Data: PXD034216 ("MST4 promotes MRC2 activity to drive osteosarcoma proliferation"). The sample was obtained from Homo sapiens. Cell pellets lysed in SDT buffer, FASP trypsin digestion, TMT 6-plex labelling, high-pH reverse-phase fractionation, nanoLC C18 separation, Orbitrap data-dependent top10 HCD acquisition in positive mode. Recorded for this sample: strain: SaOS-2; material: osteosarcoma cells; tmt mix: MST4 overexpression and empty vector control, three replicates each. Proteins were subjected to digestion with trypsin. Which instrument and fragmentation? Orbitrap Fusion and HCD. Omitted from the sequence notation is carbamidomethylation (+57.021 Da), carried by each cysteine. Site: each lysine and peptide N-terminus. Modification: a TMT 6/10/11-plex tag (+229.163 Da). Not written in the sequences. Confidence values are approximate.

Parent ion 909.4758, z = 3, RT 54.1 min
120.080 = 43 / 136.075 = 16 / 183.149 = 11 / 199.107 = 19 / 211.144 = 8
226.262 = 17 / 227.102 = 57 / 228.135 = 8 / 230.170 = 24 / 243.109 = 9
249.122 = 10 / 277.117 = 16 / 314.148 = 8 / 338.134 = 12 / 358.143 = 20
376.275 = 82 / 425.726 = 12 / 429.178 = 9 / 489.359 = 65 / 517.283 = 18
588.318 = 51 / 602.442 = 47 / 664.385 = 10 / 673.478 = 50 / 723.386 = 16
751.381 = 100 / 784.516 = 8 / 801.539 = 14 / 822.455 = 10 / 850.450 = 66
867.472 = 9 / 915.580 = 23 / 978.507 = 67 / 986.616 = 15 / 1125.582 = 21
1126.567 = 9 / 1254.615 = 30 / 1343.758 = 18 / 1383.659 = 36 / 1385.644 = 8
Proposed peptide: TGEAYVQFEEPEMANQALLK
Assignment confidence: high, 99%
Modifications: only the fixed ones | Formula: C116[13C]8H194N26[15N]2O38S | Calculated monoisotopic mass: 2725.4039 Da | Mass error: +0.6 ppm | Explained intensity: 91% | Backbone bonds with an ion: 15 of 19 | Neutral mass: 2725.406 Da | Order not shown by the fragments: T1-E3, P11-M13
Annotated peaks: 376.275 (y1 +K), 489.359 (y2 +L), 602.442 (y3 +L), 673.478 (y4 +A), 801.539 (y5 +Q), 915.580 (y6 +N), 986.616 (y7 +A), 1343.758 (y10 +PEM), 517.283 (b3 +TGE), 588.318 (b4 +A), 751.381 (b5 +Y), 850.450 (b6 +V), 978.507 (b7 +Q), 1125.582 (b8 +F), 1254.615 (b9 +E), 1383.659 (b10 +E), 784.516 (y5-17), 723.386 (a5), 822.455 (a6), 199.107 (int(EP-28)), 227.102 (int(EP)), 228.135 (int(VQ)), 243.109 (int(NQ)), 249.122 (int(FE-28)), 277.117 (int(FE)), 314.148 (int(ANQ)), 358.143 (int(PEM)), 429.178 (int(PEMA)), 120.080 (imm(F)), 136.075 (imm(Y)), 230.170 (tag ion)